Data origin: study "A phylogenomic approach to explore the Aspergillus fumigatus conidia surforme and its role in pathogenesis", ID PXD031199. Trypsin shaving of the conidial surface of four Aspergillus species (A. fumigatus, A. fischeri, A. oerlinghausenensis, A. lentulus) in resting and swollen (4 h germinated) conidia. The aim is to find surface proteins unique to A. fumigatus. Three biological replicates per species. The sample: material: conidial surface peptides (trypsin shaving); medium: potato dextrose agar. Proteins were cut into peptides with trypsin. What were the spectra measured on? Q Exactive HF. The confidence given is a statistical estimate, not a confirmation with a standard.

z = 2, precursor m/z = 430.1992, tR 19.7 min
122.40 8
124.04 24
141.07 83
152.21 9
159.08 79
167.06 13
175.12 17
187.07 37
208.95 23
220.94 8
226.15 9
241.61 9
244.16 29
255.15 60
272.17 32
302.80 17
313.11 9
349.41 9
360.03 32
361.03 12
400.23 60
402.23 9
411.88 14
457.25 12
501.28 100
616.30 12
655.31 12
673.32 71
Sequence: GEGDTGAPR
Confidence in the match: confident, 99%
Modifications: none | Monoisotopic mass: 858.3832 Da | Error: +0.8 ppm | Backbone bonds with an ion: 6 of 8 | Order taken from the database: G1-E2, G6-A7
Assignments:
a2: 159.08
y1: 175.12
b2: 187.07
y2-NH3: 255.15
y2: 272.17
y4: 400.23
y5: 501.28
y6: 616.30
y7-H2O: 655.31
y7: 673.32